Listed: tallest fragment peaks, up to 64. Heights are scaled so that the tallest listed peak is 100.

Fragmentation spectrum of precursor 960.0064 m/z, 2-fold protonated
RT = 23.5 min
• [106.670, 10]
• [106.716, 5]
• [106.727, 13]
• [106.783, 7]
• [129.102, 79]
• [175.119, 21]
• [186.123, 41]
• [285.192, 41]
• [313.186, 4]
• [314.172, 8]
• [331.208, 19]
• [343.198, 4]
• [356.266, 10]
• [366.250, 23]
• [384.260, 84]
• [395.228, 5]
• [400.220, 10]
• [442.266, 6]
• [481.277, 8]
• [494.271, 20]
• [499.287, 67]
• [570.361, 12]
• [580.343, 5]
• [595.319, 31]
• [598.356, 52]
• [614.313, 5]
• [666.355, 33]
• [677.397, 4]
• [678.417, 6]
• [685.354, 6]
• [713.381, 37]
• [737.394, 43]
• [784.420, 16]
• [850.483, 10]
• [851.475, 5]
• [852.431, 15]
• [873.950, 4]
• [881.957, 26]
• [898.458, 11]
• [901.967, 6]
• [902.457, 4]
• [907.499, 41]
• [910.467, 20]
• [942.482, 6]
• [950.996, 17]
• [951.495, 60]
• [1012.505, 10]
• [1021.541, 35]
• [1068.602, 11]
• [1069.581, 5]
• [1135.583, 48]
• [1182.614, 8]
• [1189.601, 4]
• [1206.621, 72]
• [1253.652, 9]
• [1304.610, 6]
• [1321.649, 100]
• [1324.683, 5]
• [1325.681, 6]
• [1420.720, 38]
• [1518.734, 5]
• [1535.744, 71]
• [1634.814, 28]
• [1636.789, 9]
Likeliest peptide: VGKVDVDANNGLAATYGVR, very high
Modifications: none; Precursor mass error: +3.9 ppm; Share of listed intensity explained: 91%; Bonds covered: 17 of 18; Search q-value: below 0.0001; Protein: Thioredoxin (Amuc_0691, B2UPZ3); Location: 53-71; Organism: Akkermansia muciniphila; Precursor neutral mass: 1917.998 Da
Assigned peaks:
129.102: a2
175.119: y1
186.123: internal GK
285.192: b3
313.186: internal GLAA
314.172: internal VDV
331.208: y3
343.198: internal KVD
356.266: a4
366.250: b4-H2O
384.260: b4
400.220: internal GKVD
442.266: internal KVDV
481.277: b5-H2O
494.271: y4
499.287: b5
570.361: a6
580.343: b6-H2O
595.319: y5
598.356: b6
666.355: y6
713.381: b7
737.394: y7
784.420: b8
850.483: y8
881.957: y17(2+)
898.458: b9
907.499: y9
910.467: y18(2+)
950.996: parent-H2O(2+)
951.495: parent-NH3(2+)
1012.505: b10
1021.541: y10
1135.583: y11
1182.614: b12
1189.601: y12-NH3
1206.621: y12
1253.652: b13
1304.610: y13-NH3
1321.649: y13
1324.683: b14
1325.681: b14 13C
1420.720: y14
1535.744: y15
1634.814: y16

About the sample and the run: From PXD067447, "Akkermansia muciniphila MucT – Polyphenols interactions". Material from Akkermansia muciniphila ATCC BAA-835 was analysed. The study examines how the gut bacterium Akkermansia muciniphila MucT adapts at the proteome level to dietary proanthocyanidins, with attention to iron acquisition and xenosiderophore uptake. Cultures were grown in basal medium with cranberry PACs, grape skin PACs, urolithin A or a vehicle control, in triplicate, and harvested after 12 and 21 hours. The digesting enzyme was trypsin. Acquisition details: instrument Orbitrap Exploris 480, fragmentation HCD.